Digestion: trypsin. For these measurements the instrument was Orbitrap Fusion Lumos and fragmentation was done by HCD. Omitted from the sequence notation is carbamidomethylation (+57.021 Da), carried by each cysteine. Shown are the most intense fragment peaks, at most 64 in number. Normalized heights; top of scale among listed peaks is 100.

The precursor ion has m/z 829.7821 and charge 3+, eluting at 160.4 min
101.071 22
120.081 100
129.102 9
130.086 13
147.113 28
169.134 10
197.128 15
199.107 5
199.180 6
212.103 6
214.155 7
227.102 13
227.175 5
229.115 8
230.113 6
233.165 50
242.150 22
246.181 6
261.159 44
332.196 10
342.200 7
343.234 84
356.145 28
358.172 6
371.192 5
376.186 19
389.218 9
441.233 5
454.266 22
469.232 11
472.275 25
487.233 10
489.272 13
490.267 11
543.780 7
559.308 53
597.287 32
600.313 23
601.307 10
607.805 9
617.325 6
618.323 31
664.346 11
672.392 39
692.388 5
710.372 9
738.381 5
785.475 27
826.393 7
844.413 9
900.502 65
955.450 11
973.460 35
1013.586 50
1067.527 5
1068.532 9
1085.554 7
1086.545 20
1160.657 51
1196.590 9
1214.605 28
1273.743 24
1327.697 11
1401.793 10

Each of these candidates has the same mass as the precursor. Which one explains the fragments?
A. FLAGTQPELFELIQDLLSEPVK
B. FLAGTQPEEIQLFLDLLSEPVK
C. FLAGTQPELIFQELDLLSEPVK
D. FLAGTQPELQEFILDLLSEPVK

Option B.

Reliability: high, 99%
Assigned peaks:
120.081,imm(F)
343.234,y3+
900.502,y8+
559.308,y5+
1160.657,y10+
1013.586,y9+
233.165,a2+
261.159,b2+
672.392,y6+
973.460,b9+
597.287,int(PEEIQ)
618.323,b6+
147.113,y1+
356.145,int(PEE)
1214.605,b11+
785.475,y7+
472.275,y4+
1273.743,y11+
600.313,b6-H2O+
101.071,imm(Q)
242.150,int(IQ)
454.266,y4-H2O+
1086.545,b10+
376.186,int(FLD)
197.128,int(PV)
489.272,int(LFLD)
227.102,int(PE)
130.086,y1-NH3+
490.267,b5+
469.232,int(PEEI)
955.450,b9-H2O+
1327.697,b12+
169.134,int(PV-CO)
1401.793,y12+
332.196,b3+
710.372,int(PEEIQL)
129.102,y1-H2O+
844.413,b8+
389.218,b4+
1196.590,b11-H2O+
1068.532,b10-H2O+
214.155,int(IQ-CO)
342.200,int(LDL)
230.113,int(TQ)
358.172,int(AGTQ)
199.180,int(LL-CO)
212.103,int(TQ-H2O)
246.181,y2+
199.107,int(PE-CO)
371.192,int(EIQ)
227.175,int(LL)